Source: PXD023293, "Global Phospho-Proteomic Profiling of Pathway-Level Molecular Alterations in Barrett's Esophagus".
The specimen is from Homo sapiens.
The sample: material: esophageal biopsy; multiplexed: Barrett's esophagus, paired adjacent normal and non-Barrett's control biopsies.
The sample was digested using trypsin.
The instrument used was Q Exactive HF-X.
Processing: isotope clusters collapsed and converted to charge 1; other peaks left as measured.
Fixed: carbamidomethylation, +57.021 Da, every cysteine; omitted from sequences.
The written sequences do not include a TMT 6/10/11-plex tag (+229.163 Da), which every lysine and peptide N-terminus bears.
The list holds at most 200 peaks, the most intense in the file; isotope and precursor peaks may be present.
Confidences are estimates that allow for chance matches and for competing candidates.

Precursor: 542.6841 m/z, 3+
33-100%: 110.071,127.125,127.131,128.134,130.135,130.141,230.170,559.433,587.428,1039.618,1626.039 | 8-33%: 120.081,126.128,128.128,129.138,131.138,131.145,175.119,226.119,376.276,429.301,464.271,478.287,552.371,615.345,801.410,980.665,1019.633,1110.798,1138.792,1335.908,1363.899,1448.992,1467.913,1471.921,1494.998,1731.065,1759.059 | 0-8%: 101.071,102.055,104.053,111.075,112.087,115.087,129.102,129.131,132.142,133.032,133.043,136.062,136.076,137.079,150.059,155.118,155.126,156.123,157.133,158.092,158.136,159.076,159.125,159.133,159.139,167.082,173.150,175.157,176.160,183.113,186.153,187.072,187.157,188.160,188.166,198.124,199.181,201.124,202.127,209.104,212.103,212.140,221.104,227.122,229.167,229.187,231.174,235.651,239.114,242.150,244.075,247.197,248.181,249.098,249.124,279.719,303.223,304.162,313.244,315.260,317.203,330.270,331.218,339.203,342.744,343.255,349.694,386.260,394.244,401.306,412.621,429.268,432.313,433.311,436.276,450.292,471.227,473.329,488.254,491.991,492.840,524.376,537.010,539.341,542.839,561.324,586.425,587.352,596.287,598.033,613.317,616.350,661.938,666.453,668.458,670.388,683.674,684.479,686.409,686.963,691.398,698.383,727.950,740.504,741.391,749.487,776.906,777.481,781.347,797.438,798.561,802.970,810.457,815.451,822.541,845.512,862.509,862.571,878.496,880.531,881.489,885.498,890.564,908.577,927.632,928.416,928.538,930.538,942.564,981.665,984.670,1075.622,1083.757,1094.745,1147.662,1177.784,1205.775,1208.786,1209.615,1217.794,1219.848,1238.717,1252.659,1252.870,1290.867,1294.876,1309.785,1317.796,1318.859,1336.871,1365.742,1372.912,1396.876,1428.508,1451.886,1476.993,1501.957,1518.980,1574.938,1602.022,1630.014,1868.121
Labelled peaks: 150.059 = y1; 488.254 = y4; 845.512 = y5; 942.564 = y6; 1039.618 = y7; 587.428 = b1; 684.479 = b2; 342.744 = b2++; 1138.792 = b4; 1363.899 = b6; 1476.993 = b7; 471.227 = y4-NH3; 559.433 = a1; 1110.798 = a4; 1335.908 = a6; 1448.992 = a7; 537.010 = precursor-NH3+++; 1626.039 = precursor; 339.203 = int(PQL); 552.371 = int(PPK); 777.481 = int(PPKPQ); 890.564 = int(PPKPQL); 101.071 = imm Q; 104.053 = imm M; 230.170 = cleaved tag; 126.128 = reporter ion; 127.125 = reporter ion; 127.131 = reporter ion; 128.128 = reporter ion; 128.134 = reporter ion; 129.131 = reporter ion; 129.138 = reporter ion; 130.135 = reporter ion; 130.141 = reporter ion; 131.138 = reporter ion; 131.145 = reporter ion; 132.142 = reporter ion iso1; 231.174 = cleaved tag iso1
Ranking:
* KPPKPQLM [99%]
Modifications: only the fixed ones
Elemental formula: C67[13C]12H135N14[15N]3O16S
Share of listed intensity explained: 60%
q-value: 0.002
Protein match: Eukaryotic translation initiation factor 3 subunit A (EIF3A, Q14152)
Protein's organism: Homo sapiens
Neutral mass: 1625.030 Da
Specificity: one end was not made by the enzyme
Order not fixed by the main ion series: P5-Q6